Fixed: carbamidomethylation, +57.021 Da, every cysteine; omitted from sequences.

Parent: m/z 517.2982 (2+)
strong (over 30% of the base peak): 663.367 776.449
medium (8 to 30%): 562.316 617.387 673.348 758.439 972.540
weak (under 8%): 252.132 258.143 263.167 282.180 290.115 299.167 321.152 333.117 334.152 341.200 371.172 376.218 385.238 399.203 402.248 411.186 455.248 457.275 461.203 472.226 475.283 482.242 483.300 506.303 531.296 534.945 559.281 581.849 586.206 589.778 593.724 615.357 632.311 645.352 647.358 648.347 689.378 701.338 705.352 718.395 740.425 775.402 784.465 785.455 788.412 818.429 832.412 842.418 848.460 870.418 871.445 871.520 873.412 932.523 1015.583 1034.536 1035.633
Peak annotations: 376.22 = y3 +QTK, 475.28 = y4 +V, 562.32 = y5 +S, 663.37 = y6 +T, 776.45 = y7 +L, 258.14 = b3 +SGI, 457.28 = y4-H2O, 645.35 = y6-H2O, 758.44 = y7-H2O, 871.52 = y8-H2O
Candidate sequences:
1. SGILTSVQTK (prob. 0.99)
Modifications: none | Precursor error: +0.3 ppm | Explained intensity: 49% | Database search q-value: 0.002 | Order not fixed by the main ion series: S1-I3, Q8-K10

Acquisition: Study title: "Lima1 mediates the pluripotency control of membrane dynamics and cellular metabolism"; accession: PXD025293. The sample was sourced from Mus musculus. Sample conditions: treatment: proximity-dependent biotinylation of Lima1 interactors; extract: anti-biotin antibody enrichment of biotinylated peptides. The peptides result from digestion with trypsin. Which instrument? timsTOF Pro. Processing: isotope clusters collapsed and converted to charge 1; other peaks left as measured.